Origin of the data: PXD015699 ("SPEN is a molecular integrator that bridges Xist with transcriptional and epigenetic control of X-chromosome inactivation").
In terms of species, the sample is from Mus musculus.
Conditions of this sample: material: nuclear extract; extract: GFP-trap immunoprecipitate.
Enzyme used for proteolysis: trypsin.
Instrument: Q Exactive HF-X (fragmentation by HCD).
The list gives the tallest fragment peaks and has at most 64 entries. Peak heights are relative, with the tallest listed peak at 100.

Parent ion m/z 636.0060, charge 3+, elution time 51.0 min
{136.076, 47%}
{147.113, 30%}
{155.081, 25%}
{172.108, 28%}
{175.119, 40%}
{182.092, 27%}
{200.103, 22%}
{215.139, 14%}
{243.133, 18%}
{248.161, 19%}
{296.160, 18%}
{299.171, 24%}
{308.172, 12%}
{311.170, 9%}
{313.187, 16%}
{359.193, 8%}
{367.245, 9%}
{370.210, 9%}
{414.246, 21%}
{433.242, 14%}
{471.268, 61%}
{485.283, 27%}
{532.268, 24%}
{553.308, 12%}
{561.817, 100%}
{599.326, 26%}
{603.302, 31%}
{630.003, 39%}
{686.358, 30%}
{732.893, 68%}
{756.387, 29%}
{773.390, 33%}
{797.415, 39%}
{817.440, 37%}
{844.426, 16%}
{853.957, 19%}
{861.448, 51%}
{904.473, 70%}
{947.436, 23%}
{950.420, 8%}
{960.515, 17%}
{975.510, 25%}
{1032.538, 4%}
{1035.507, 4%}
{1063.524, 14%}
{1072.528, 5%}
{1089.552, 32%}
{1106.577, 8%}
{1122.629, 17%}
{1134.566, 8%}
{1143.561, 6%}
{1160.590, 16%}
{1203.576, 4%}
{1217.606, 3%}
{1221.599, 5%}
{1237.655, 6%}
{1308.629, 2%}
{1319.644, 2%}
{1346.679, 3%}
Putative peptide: QALEGGIDPLRPPEANTK - 0.99
Theoretical neutral mass: 1904.9956 Da; Share of listed intensity explained: 38%; Cleavages seen: 9 of 17; Taxon: Mus musculus; Precursor neutral mass: 1904.996 Da; Residues the ladder does not order: Q1-A2, G5-I7, P9-R11, P12-E14, A15-N16
Peak labels:
147.113 → y1
172.108 → a2
182.092 → b2-H2O
200.103 → b2
248.161 → y2
296.160 → b3-NH3
313.187 → b3
367.245 → int. PLR
433.242 → y4
553.308 → y10-NH3++
561.817 → y10++
630.003 → precursor-H2O+++
732.893 → y14++
756.387 → y7
797.415 → y15++
853.957 → y16++
1122.629 → y10
1237.655 → y11